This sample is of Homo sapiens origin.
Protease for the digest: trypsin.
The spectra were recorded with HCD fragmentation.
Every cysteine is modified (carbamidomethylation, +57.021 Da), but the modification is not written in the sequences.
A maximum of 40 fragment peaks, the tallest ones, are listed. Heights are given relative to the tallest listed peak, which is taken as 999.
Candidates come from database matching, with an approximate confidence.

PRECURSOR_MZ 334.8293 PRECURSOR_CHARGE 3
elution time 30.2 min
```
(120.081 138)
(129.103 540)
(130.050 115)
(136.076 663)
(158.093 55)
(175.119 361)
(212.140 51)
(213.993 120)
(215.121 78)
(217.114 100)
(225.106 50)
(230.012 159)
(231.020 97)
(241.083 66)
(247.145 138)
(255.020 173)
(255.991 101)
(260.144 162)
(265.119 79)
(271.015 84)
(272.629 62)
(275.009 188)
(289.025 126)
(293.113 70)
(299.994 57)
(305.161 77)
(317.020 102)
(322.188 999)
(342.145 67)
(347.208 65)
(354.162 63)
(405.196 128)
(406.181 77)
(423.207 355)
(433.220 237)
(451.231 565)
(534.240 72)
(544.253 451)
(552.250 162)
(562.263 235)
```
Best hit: KMYEEFR, 99%
Modified residues: none
Chemical formula: C45H67N11O13S
Bonds covered: 5 of 6
Protein's organism: Homo sapiens
Order not shown by the fragments: K1-M2
Ion assignments: y1+ 175.119; y2+ 322.188; y3+ 451.231; b2+ 260.144; b3+ 423.207; b4+ 552.250; y1-NH3+ 158.093; y2-NH3+ 305.161; y3-H2O+ 433.220; y3-H2O++ 217.114; y4-H2O+ 562.263; b3-H2O+ 405.196; b3-NH3+ 406.181; b4-H2O+ 534.240; int. YE-CO 265.119; int. YE 293.113; imm F 120.081; imm Y 136.076